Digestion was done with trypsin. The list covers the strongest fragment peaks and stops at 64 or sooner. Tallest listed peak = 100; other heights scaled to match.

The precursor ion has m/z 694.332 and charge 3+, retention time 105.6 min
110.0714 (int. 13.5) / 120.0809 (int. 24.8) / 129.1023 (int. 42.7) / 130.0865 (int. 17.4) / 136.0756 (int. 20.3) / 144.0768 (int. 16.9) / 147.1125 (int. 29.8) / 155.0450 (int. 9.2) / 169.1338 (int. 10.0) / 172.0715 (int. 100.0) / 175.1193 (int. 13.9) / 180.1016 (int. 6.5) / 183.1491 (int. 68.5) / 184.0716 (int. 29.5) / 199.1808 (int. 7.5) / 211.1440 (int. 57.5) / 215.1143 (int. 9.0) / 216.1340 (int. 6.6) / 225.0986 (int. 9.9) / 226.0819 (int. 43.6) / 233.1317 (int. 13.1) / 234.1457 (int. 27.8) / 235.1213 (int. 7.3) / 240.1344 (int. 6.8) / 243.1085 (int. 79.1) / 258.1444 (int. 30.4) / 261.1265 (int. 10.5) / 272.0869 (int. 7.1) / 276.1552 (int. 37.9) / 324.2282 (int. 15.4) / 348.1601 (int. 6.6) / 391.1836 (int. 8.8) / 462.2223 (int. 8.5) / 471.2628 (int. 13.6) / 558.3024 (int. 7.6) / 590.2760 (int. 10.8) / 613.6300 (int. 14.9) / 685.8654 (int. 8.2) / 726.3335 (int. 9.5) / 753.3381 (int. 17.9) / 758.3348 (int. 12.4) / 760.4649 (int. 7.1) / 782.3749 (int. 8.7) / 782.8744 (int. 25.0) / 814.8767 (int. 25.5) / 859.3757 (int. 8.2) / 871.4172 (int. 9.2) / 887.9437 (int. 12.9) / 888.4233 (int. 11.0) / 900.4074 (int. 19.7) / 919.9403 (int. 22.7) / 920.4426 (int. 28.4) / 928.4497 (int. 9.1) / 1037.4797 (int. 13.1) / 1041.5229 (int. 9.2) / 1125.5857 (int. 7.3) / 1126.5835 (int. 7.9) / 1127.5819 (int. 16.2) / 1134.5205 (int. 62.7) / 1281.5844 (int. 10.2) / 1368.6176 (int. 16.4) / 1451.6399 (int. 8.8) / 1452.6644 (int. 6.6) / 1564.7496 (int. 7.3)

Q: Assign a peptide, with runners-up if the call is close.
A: {"NGAPIIM[Oxidation]SFPHFYQADEK": "99%"}

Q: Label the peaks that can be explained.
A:
147.1125  y(1)
276.1552  y(2)
391.1836  y(3)
462.2223  y(4)
590.2760  y(5)
753.3381  y(6)
900.4074  y(7)
1037.4797  y(8)
1134.5205  y(9)
1281.5844  y(10)
1368.6176  y(11)
758.3348  y(12)^2+
814.8767  y(13)^2+
871.4172  y(14)^2+
919.9403  y(15)^2+
613.6300  y(15)^3+
172.0715  b(2)
243.1085  b(3)
129.1023  y(1)-H2O
130.0865  y(1)-NH3
258.1444  y(2)-H2O
726.3335  y(12)-CH4SO^2+
1564.7496  y(13)-CH4SO
782.8744  y(13)-CH4SO^2+
887.9437  y(15)-CH4SO^2+
155.0450  b(2)-NH3
225.0986  b(3)-H2O
226.0819  b(3)-NH3
782.3749  b(8)-H2O
144.0768  a(2)
215.1143  a(3)
183.1491  internal-PI-CO
211.1440  internal-PI
233.1317  internal-IM[Oxidation]-CO
261.1265  internal-IM[Oxidation]
324.2282  internal-PII
348.1601  internal-IM[Oxidation]S
471.2628  internal-PIIM[Oxidation]
110.0714  H immonium
120.0809  F immonium
136.0756  Y immonium
920.4426  y(15)^2+ M+1